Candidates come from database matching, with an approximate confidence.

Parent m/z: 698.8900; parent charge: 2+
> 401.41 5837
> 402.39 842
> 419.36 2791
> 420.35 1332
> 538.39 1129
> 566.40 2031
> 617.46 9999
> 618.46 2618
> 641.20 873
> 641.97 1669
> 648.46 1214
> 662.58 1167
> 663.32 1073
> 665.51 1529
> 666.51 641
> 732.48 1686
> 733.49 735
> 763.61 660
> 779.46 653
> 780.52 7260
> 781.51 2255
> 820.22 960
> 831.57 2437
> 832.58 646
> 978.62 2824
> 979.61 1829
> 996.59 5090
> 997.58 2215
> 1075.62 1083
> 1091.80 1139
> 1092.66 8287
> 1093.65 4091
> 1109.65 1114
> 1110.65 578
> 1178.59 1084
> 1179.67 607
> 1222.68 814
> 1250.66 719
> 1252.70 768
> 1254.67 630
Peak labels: 401.41: y3, 617.46: y5, 732.48: y6, 831.57: y7, 978.62: y8, 419.36: b1, 566.40: b2, 665.51: b3, 780.52: b4, 996.59: b6, 1109.65: b7, 1222.68: b8, 648.46: b3-NH3, 763.61: b4-NH3, 1092.66: b7-NH3, 538.39: a2, 402.39: y3 isotope, 618.46: y5 isotope, 666.51: b3 isotope, 733.49: y6 isotope, 781.51: b4 isotope, 832.58: y7 isotope, 979.61: y8 isotope, 997.58: b6 isotope, 1093.65: b7-NH3 isotope, 1110.65: b7 isotope
Top hit: (itraq8)-NFVDTDIIR
Probability correct: 99%
Mods: an iTRAQ 8-plex tag on the N-terminus
Elemental formula: C55[13C]7H101N16[15N]O19
Cleavages seen: 7 of 8
Source protein: Kinetochore associated 1 (Kntc1, A0A8I6G9X6)
Observed mass: 1395.765 Da
Order taken from the database: T5-D6

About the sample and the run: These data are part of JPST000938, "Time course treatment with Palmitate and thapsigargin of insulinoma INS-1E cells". The biological source of the sample is Rattus rattus. Experimental condition: material: INS-1E insulinoma cells; strain: INS-1E. The enzyme used for digestion was trypsin. Mass spectrometer LTQ Orbitrap Velos, fragmentation CID. Expect fragment mass errors of up to 0.5 m/z.